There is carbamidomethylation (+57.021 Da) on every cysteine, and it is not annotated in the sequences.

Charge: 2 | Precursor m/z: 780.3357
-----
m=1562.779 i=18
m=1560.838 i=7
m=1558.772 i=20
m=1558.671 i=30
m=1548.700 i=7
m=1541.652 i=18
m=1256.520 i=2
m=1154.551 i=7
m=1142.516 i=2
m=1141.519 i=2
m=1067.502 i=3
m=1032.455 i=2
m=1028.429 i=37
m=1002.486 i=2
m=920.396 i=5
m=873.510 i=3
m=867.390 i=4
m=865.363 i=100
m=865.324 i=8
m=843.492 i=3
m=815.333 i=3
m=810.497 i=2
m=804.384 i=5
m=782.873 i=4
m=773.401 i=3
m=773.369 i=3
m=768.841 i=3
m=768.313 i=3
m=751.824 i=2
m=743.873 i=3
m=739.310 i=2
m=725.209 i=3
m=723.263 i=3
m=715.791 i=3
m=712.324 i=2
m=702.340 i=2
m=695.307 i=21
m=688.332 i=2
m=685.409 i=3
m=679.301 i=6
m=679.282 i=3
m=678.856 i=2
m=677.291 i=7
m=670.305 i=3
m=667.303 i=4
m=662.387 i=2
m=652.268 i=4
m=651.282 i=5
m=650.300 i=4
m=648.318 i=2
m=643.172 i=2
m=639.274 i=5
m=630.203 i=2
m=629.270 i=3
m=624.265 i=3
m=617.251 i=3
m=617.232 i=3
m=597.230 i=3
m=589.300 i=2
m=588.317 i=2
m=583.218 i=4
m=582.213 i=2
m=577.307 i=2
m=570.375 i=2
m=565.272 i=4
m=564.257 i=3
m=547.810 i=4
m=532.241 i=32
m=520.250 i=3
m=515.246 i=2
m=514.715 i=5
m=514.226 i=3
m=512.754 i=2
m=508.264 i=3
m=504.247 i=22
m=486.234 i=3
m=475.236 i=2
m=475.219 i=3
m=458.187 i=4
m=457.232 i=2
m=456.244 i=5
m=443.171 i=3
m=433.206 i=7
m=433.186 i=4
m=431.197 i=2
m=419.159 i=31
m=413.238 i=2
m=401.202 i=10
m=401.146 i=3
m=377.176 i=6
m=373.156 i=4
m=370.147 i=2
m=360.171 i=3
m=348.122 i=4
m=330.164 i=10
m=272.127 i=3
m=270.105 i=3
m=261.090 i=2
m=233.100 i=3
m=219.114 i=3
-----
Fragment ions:
* 377.18 = y3 +SDR
* 639.27 = y5 +FD
* 768.31 = y6 +E
* 865.36 = y7 +P
* 433.19 = y7^2+
* 1028.43 = y8 +Y
* 514.72 = y8^2+
* 1141.52 = y9 +I
* 1256.52 = y10 +D
* 679.30 = y11^2+ +T
* 419.16 = b4
* 532.24 = b5 +I
* 695.31 = b6 +Y
* 670.31 = y11-H2O^2+
* 401.15 = b4-H2O
* 514.23 = b5-H2O
* 677.29 = b6-H2O
* 504.25 = a5
* 330.16 = internal TDI
* 348.12 = internal MTD
* 1142.52 = y9 isotope
Call: AMTDIYPEFDSDR
Conf.: near certain
PTMs: none; Monoisotopic mass: 1558.6610 Da; Share of listed intensity explained: 48%; Bond coverage: 8 of 12; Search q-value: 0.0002; Source protein: Alpha-glucan phosphorylase (Amuc_0235, B2UMC9); Residues: 530-542; Observed mass: 1558.657 Da; Termini: one end was not made by the enzyme

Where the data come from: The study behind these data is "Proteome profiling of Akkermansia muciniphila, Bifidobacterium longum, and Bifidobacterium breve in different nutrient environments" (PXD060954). Organism(s): Akkermansia muciniphila ATCC BAA-835. Recorded for this sample: strain: ATCC BAA-835; treatment: monoculture; medium: BHI base medium; material: cell pellet; time: 24 h. The sample was digested using trypsin. Data acquired on timsTOF Pro.